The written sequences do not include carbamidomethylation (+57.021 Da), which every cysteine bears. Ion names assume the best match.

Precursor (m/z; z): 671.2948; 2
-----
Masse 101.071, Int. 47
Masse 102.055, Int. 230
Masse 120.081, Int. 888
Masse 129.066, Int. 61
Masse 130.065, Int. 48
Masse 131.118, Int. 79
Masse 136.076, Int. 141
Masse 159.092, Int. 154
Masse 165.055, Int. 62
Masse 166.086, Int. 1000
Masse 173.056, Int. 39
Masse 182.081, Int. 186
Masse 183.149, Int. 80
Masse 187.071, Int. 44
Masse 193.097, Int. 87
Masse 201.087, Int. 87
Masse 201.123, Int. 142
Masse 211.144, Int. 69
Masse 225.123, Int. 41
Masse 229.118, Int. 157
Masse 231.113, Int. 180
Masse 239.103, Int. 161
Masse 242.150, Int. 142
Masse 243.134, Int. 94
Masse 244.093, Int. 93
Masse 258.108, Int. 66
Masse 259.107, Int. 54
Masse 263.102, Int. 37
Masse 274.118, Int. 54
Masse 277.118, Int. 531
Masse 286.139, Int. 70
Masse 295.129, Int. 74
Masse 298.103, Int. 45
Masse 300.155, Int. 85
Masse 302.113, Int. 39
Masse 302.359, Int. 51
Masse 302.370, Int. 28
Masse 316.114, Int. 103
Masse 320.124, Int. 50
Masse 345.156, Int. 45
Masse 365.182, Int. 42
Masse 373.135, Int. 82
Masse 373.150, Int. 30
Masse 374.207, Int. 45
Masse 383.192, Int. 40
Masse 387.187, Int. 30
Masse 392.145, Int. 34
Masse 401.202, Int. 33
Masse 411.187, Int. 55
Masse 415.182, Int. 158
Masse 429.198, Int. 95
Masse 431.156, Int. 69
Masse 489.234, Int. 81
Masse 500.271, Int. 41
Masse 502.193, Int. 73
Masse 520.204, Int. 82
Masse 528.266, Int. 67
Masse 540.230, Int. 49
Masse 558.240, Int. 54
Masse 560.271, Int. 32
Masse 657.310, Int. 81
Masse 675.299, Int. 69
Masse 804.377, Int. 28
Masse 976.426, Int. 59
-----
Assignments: 166.086 (y1+), 295.129 (y2+), 229.118 (b2+), 286.139 (b3+), 415.182 (b4+), 528.266 (b5+), 657.310 (b6+), 804.377 (b7+), 976.426 (b9+), 277.118 (y2-H2O+), 520.204 (y5-H2O+), 201.123 (a2+), 387.187 (a4+), 500.271 (a5+), 101.071 (internal GA-CO), 129.066 (internal GA), 173.056 (internal DG), 187.071 (internal EG), 201.087 (internal AE), 225.123 (internal EI-H2O), 243.134 (internal EI), 244.093 (internal DGA), 258.108 (internal GAE), 263.102 (internal FD), 298.103 (internal EGE-H2O), 300.155 (internal GEI), 316.114 (internal EGE), 320.124 (internal FDG), 373.135 (internal DGAE), 392.145 (internal EFD), 429.198 (internal EGEI), 102.055 (imm. E), 120.081 (imm. F)
Match: VEGEIEFDGAEF
Probability: 0.99
Modified residues: none; Formula: C60H84N12O23; Calculated monoisotopic mass: 1340.5772 Da; Error: -1.6 ppm; Intensity explained: 67%; Measured neutral mass: 1340.575 Da; Specificity: one end was not made by the enzyme

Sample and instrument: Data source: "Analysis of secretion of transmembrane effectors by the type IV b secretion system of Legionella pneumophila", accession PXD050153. The sample was obtained from Legionella pneumophila. Enzyme used for proteolysis: trypsin. Measured on Q Exactive (HCD).